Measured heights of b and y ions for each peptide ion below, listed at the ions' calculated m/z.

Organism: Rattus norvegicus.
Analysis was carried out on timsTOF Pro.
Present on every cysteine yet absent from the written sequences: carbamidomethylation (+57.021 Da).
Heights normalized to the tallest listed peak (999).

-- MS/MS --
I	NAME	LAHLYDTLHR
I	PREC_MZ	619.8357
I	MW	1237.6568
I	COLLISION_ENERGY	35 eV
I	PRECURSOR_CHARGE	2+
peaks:
322.1874|731 b3;
435.2714|518 b4;
526.3096|500 y4;
598.3348|472 b5;
641.3365|999 y5;
804.3999|675 y6;
917.4839|555 y7;
1054.5428|833 y8

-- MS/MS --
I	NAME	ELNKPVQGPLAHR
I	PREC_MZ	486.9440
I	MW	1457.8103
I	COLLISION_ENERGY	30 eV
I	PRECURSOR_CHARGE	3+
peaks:
243.1396|150 b4^2;
297.1795|87 y5^2;
312.1779|85 y2;
325.6903|92 y6^2;
341.2001|73 b6^2;
357.1768|126 b3;
383.2150|604 y3;
389.7196|97 y7^2;
405.2294|89 b7^2;
439.2538|63 y8^2;
485.2718|77 b4;
487.7802|73 y9^2;
496.2990|636 y4;
551.8276|112 y10^2;
582.3246|53 b5;
593.3518|999 y5;
608.8491|113 y11^2;
650.3733|691 y6;
665.3911|109 y12^2;
681.3930|130 b6;
778.4318|438 y7;
809.4516|40 b7;
866.4730|61 b8;
877.5002|61 y8;
974.5530|254 y9;
1076.6099|30 b10

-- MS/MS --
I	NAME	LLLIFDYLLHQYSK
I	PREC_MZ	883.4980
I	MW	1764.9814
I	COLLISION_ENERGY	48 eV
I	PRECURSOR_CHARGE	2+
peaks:
227.1754|680 b2;
453.3435|362 b4;
525.2667|395 y4;
600.4119|252 b5;
662.3256|593 y5;
775.4097|450 y6;
878.5022|999 b7;
888.4938|252 y7;
1166.5841|351 y9;
1241.7292|329 b10;
1313.6525|132 y10;
1426.7366|680 y11

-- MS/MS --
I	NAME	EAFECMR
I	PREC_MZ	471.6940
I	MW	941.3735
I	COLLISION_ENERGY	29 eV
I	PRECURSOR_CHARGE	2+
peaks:
306.1594|516 y2;
466.1901|325 y3;
595.2327|999 y4;
742.3011|732 y5;
813.3382|675 y6

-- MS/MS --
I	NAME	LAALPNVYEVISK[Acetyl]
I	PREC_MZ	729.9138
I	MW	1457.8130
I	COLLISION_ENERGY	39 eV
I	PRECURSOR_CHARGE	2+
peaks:
185.1284|346 b2;
256.1656|999 b3;
369.2496|185 b4;
879.4822|79 y7;
993.5251|189 y8;
1090.5779|673 y9;
1203.6620|161 y10;
1274.6991|370 y11

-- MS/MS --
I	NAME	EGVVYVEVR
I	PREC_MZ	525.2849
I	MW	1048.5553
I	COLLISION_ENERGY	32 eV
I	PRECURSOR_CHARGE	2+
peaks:
286.1397|632 b3;
385.2082|531 b4;
403.2299|253 y3;
502.2984|519 y4;
548.2715|360 b5;
665.3617|999 y5;
764.4301|835 y6;
863.4985|253 y7;
920.5200|373 y8

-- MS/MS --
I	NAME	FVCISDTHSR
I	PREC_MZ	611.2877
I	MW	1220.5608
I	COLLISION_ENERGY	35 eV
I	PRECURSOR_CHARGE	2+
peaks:
407.1747|519 b3;
500.2576|503 y4;
520.2588|472 b4;
615.2845|496 y5;
702.3165|889 y6;
815.4006|999 y7;
975.4313|826 y8

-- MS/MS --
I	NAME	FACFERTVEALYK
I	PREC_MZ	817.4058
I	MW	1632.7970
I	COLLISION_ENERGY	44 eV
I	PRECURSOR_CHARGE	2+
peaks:
310.1761|730 y2;
494.2973|999 y4;
623.3399|157 y5;
722.4083|550 y6;
1108.5997|236 y9;
1211.5514|640 b10;
1324.6354|359 b11;
1415.6987|112 y11;
1487.6987|258 b12

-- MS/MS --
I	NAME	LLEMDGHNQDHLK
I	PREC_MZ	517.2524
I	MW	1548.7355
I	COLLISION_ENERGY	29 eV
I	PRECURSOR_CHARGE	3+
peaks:
397.2558|195 y3;
487.2585|346 b4;
512.2827|329 y4;
532.2494|396 y9^2;
597.7697|486 y10^2;
662.2910|999 y11^2;
718.8330|642 y12^2;
754.3842|301 y6;
948.4646|385 y8;
1063.4916|162 y9